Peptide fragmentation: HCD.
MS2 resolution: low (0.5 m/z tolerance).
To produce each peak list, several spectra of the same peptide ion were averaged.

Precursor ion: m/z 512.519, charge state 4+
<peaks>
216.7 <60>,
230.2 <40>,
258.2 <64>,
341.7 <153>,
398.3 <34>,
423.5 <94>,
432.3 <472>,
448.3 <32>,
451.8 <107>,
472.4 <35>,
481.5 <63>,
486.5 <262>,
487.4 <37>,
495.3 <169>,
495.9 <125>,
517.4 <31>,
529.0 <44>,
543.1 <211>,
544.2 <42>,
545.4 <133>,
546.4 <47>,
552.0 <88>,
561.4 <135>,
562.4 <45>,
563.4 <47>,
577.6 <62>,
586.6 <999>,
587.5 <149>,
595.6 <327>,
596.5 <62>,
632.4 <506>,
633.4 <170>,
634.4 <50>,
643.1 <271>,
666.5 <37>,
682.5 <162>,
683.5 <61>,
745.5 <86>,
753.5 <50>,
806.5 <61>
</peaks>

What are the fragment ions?
y3 +PC[Carbamidomethyl]R (432.3); y3++ (216.7); y4 +E (561.4); y5 +A (632.4); y6 +I (745.5); b4 (398.3); b5 +F (545.4); b6 +H (682.5); b6++ (341.7); b7++ +Y (423.5); b8++ +G (451.8); b9++ +S (495.3); b10++ +I (552.0); b11++ +S (595.6); b9-H2O++ (486.5); b10-H2O++ (543.1); b11-H2O++ (586.6); b12-H2O++ (643.1); a5 (517.4); b5 isotope (546.4); y4 isotope (562.4); y5 isotope (633.4)

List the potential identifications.
RAAVFHYGSISLIAEPC[Carbamidomethyl]R [99%]